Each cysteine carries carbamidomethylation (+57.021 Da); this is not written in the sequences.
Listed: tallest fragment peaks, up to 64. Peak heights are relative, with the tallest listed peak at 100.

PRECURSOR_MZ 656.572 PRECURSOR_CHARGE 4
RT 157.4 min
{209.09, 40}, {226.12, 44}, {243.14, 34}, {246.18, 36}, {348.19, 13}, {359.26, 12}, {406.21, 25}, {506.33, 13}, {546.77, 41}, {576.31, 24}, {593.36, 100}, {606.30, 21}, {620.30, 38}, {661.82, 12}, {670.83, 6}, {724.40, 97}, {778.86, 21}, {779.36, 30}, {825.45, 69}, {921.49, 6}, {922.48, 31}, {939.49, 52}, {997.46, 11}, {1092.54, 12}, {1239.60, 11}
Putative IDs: {"NKYGIKDSDAFTTDQNTMSFLVK": 0.99}
Modified residues: none
Theoretical neutral mass: 2622.2636 Da
Bonds covered: 14 of 22
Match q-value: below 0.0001
Species: Pseudomonas putida
Neutral mass: 2622.259 Da
Residues the ladder does not order: N1-K2, G4-I5, K6-A10, T13-D14, V22-K23
Annotation: 246.18 is y2, 359.26 is y3, 506.33 is y4, 593.36 is y5, 724.40 is y6, 825.45 is y7, 939.49 is y8, 243.14 is b2, 406.21 is b3, 576.31 is b5, 1092.54 is b10, 546.77 is b10^2, 1239.60 is b11, 620.30 is b11^2, 670.83 is b12^2, 778.86 is b14^2, 921.49 is y8-H2O, 922.48 is y8-NH3, 226.12 is b2-NH3, 661.82 is b12-H2O^2, 348.19 is SFL internal, 779.36 is b14^2 isotope

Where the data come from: This sample is of Pseudomonas putida KT2440 origin. Sample details: strain: PaW85 (KT2440 isogenic); material: whole cells; genotype: wild type; medium: M9 glucose + casamino acids; time: mid-log phase. Digestion: trypsin. Instrument | LTQ Orbitrap XL.